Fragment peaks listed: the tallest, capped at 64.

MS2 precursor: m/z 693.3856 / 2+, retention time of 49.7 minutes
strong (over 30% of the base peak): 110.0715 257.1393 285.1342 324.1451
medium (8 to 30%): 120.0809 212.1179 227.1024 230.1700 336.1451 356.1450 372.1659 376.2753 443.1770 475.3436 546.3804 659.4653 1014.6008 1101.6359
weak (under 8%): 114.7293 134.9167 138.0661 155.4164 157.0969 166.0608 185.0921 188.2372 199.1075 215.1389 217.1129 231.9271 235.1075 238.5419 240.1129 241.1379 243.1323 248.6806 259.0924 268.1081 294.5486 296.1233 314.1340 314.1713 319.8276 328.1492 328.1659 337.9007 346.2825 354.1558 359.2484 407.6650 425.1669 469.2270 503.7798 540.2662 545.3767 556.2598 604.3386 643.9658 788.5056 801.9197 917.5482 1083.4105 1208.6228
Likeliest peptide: HFSPEEIAVK[TMT6plex] - 0.99
PTMs: a TMT 6/10/11-plex tag on K10
Precursor error: +0.9 ppm
Matched intensity: 79%
Species: Oryctolagus cuniculus
Measured neutral mass: 1384.757 Da
Fragment assignments:
- imm H, 110.0715
- imm F, 120.0809
- int SP-CO, 157.0969
- int SP, 185.0921
- int PE-CO, 199.1075
- int EI-CO, 215.1389
- int PE, 227.1024
- tag ion, 230.1700
- int FS, 235.1075
- int EI, 243.1323
- a2, 257.1393
- int EE, 259.0924
- b2, 285.1342
- int SPE-H2O, 296.1233
- int SPE, 314.1340
- int EIA, 314.1713
- b3-H2O, 354.1558
- int PEE, 356.1450
- y1-NH3, 359.2484
- b3, 372.1659
- y1, 376.2753
- int SPEE, 443.1770
- int PEEI, 469.2270
- y2, 475.3436
- int PEEIA, 540.2662
- y3, 546.3804
- y4, 659.4653
- y5, 788.5056
- y6, 917.5482
- y7, 1014.6008
- y8, 1101.6359

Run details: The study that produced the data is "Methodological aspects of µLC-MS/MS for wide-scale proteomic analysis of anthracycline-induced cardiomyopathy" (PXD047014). Source species: Oryctolagus cuniculus. The study tests whether microflow LC-MS/MS can replace nanoflow LC-MS/MS for deep TMT-based proteomics, applied to rabbit left ventricular myocardium from severe daunorubicin-induced cardiomyopathy. Three daunorubicin-treated and three saline control rabbits were TMT-labelled, pooled, and analysed after 1D or 2D (high-pH fractionation) separation. Experimental condition: strain: New Zealand White; material: left ventricular myocardium; tmt channels: daunorubicin-treated and saline control, 3 animals each. The proteins were cleaved with trypsin. Spectra were acquired by HCD fragmentation; the instrument was Q Exactive.